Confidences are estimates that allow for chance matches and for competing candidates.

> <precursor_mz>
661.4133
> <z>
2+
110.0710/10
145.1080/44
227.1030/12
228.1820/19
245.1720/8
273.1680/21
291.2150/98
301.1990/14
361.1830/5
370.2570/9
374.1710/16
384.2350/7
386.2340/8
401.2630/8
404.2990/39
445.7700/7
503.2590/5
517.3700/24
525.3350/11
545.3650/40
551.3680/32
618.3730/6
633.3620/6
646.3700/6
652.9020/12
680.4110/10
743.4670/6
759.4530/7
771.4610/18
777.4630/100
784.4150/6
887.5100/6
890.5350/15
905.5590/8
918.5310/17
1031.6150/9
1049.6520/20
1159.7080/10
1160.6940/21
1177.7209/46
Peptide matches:
* (+144.10)-QK(+144.10)PEFLK(+144.10) (99%)
Molecular formula: C54[13C]9H104N13[15N]3O14; Precursor mass error: -0.8 ppm; Share of listed intensity explained: 76%; Bond coverage: 6 of 6; Stretches of unproven order: none
Peak identities: {"y1": 291.22, "y2": 404.30, "y3": 551.37, "y4": 680.41, "y5": 777.46, "y6": 1049.65, "y6(2+)": 525.34, "b1": 273.17, "b2": 545.37, "b4": 771.46, "b4(2+)": 386.23, "b5": 918.53, "b6": 1031.62, "y5-H2O": 759.45, "a1": 245.17, "a2": 517.37, "a4": 743.47, "a5": 890.54, "precursor-NH3(2+)": 652.90, "internal-PE": 227.10, "internal-K(+144.10)P": 370.26, "internal-PEF": 374.17, "internal-K(+144.10)PEF": 646.37, "cleaved tag": 145.11}

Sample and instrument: The analysed material came from Mus musculus. Sample conditions: material: sperm; itraq mix: Cmtm4 knockout and wild type. The protease here was trypsin. Tandem mass spectra were obtained on Q Exactive.